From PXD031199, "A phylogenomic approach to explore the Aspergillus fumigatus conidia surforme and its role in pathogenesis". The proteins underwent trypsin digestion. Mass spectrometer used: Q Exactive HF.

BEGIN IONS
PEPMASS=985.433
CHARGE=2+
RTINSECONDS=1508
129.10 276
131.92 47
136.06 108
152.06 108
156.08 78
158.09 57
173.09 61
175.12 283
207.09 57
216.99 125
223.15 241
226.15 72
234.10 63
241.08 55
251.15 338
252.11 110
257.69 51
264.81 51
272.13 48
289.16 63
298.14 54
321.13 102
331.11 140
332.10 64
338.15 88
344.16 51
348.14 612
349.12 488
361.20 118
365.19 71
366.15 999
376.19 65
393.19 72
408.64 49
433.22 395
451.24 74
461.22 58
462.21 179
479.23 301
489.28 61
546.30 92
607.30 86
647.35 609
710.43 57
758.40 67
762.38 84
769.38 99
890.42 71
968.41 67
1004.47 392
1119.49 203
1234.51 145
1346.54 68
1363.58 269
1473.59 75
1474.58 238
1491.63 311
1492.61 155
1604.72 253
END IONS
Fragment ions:
- 175.12: y1
- 289.16: y2
- 376.19: y3
- 433.22: y4
- 546.30: y5
- 647.35: y6
- 762.38: y7
- 890.42: y8
- 1004.47: y9
- 1119.49: y10
- 1234.51: y11
- 1363.58: y12
- 1491.63: y13
- 1604.72: y14
- 366.15: b3
- 479.23: b4
- 607.30: b5
- 158.09: y1-17
- 272.13: y2-17
- 1346.54: y12-17
- 1473.59: y13-18
- 1474.58: y13-17
- 348.14: b3-18
- 349.12: b3-17
- 461.22: b4-18
- 462.21: b4-17
- 338.15: a3
- 451.24: a4
- 223.15: internal HL-28
- 251.15: internal HL
- 252.11: internal NH
- 365.19: internal NHL
First choice: NNHLQEDDNQDTIGSNR
Est. probability: 99%
Formula: C76H120N28O34
Monoisotopic mass: 1968.8522 Da
Explained intensity: 76%
Cleavages seen: 14 of 16
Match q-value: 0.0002
Order not fixed by the main ion series: N1-H3